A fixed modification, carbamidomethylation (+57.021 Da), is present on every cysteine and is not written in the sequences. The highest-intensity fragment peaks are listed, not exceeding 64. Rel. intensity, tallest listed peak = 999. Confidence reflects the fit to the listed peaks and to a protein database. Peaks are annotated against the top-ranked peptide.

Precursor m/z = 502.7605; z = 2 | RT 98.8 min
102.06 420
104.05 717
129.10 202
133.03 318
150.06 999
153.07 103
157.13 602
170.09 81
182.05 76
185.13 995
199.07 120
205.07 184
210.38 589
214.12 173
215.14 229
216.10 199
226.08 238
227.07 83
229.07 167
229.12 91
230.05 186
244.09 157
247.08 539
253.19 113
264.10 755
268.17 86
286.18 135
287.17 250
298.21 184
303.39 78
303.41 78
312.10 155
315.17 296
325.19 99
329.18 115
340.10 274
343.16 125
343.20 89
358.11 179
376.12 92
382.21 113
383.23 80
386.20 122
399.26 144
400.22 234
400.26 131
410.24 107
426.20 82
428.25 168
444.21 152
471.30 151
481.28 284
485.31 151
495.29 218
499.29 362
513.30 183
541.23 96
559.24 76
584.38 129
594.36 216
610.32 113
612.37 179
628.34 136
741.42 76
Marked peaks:
* 150.06 = y1
* 185.13 = b2
* 264.10 = y2
* 104.05 = imm. M
* 157.13 = a2
* 247.08 = y2-NH3
* 102.06 = imm. E
* 315.17 = internal TGGV
* 226.08 = internal EN-H2O
* 215.14 = internal LT
* 495.29 = b6-H2O
* 594.36 = b7-H2O
* 216.10 = internal TGG
* 298.21 = b3
* 513.30 = b6
* 612.37 = b7
* 214.12 = internal GGV
* 244.09 = internal EN
* 485.31 = a6
* 399.26 = b4
* 286.18 = internal ALT
* 584.38 = a7
* 343.16 = internal VEN
* 329.18 = internal LTGG
* 376.12 = y3-NH3
* 229.12 = internal VE
* 343.20 = internal ALTG
* 268.17 = internal ALT-H2O
* 741.42 = b8
Interpretation: IALTGGVENM
Estimated confidence: high
Modified residues: none; Chemical formula: C42H73N11O15S; Error: +5.6 ppm; Matched intensity: 60%; Backbone bonds with an ion: 7 of 9; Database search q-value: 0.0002; Organism: Drosophila melanogaster; Peptide ends: one end was not made by the enzyme; Order taken from the database: I1-A2

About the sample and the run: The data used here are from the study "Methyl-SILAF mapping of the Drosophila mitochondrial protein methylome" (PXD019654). The biological source of the sample is Drosophila melanogaster. The proteins were cleaved with trypsin. How were the ions fragmented? By HCD.